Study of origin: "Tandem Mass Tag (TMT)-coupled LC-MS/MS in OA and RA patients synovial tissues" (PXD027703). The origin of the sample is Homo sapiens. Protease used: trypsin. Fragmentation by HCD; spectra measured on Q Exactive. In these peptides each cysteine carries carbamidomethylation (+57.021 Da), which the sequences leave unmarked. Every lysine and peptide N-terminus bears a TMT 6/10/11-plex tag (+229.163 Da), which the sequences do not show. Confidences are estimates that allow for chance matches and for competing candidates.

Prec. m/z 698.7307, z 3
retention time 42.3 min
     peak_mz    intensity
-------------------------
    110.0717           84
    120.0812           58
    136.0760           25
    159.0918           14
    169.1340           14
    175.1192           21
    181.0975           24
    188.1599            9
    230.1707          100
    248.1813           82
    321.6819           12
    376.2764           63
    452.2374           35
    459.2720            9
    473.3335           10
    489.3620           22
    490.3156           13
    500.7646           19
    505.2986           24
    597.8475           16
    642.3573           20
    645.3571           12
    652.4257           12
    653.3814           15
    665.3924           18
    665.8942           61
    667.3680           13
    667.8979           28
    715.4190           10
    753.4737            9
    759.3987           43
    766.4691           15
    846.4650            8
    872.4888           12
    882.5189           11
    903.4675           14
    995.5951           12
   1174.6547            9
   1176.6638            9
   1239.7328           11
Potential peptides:
1. FQHFNPVLETYIK | 0.99
Modifications: only the fixed ones; Formula: C95[13C]8H154N20[15N]2O24; Calculated monoisotopic mass: 2093.1715 Da; Protein match: Dedicator of cytokinesis protein 1 (DOCK1, Q14185); Position in protein: 691-703; Organism: Homo sapiens; Measured neutral mass: 2093.170 Da
Ion assignments:
110.0717 imm. H
120.0812 imm. F
136.0760 imm. Y
230.1707 intact tag
321.6819 b3 2+
376.2764 y1
452.2374 b5 2+
489.3620 y2
500.7646 b6 2+
505.2986 b2
642.3573 b3
652.4257 y3
653.3814 y9 2+
753.4737 y4
882.5189 y5
903.4675 b5
995.5951 y6